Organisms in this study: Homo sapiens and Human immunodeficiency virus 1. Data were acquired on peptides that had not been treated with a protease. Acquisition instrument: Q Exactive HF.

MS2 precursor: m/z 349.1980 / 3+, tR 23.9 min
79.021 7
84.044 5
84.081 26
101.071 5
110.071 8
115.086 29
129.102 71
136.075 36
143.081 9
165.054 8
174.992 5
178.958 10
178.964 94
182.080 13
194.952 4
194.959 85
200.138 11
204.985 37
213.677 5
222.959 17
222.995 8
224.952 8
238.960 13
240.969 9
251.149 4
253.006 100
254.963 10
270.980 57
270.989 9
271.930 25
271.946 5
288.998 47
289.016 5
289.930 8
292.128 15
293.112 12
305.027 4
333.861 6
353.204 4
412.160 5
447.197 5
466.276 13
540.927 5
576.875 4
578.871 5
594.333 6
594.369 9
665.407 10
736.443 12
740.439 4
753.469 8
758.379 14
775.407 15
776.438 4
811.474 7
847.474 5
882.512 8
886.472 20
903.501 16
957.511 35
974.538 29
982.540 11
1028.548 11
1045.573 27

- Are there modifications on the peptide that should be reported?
  No, nothing to report.

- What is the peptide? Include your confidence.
  AAKSKIHQY
Probability correct: 0.99
Runners-up: none found

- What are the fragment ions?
  84.044 → imm(Q-NH3)
84.081 → imm(K-NH3)
101.071 → imm(Q)
110.071 → imm(H)
115.086 → a2
136.075 → imm(Y)
143.081 → b2
182.080 → y1
292.128 → y2-H2O
293.112 → y2-NH3
447.197 → y3
466.276 → internal-SKIH
736.443 → b7
758.379 → y6-NH3
775.407 → y6
847.474 → b8-NH3
886.472 → y7-NH3
903.501 → y7
957.511 → y8-NH3
974.538 → y8
1045.573 → parent

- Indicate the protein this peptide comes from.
  CCR4-NOT transcription complex subunit 10 (CNOT10, Q9H9A5, Homo sapiens), residues 213 to 221.